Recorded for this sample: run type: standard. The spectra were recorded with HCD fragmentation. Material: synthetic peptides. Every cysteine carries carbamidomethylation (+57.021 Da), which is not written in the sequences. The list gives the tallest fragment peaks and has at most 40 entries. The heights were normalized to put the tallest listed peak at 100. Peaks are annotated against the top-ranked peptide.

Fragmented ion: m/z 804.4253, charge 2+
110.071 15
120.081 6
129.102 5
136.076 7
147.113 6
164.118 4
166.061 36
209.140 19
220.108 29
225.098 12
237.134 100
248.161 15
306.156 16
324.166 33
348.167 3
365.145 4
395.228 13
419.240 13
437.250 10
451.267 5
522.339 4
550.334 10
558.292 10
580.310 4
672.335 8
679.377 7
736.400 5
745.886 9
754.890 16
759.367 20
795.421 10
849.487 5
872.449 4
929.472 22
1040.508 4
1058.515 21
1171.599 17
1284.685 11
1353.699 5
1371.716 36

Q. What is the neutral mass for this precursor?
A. (m/z − 1.00728) × 2 = 1606.836 Da.

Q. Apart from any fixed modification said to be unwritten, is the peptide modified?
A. None to report.

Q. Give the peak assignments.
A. 110.07: H immonium, 120.08: F immonium, 129.10: y1-H2O, 136.08: Y immonium, 147.11: y1, 209.14: a2, 225.10: internal HS, 237.13: b2, 248.16: y2, 306.16: b3-H2O, 324.17: b3, 365.15: internal SNY, 395.23: y3, 419.24: b4-H2O, 437.25: b4, 451.27: internal HSLL, 522.34: a5, 550.33: b5, 558.29: y4, 672.34: y5, 679.38: b6, 736.40: b7, 745.89: y13-H2O^2+, 754.89: y13^2+, 759.37: y6, 795.42: precursor-H2O^2+, 849.49: b8, 872.45: y7, 929.47: y8, 1040.51: y9-H2O, 1058.52: y9, 1171.60: y10, 1284.69: y11, 1353.70: y12-H2O, 1371.72: y12

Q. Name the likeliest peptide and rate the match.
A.
1. VHSLLEGISNYFTK - 99%

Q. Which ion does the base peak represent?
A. m/z 237.134 = b2; the first 2 residues (VH), charge 1+.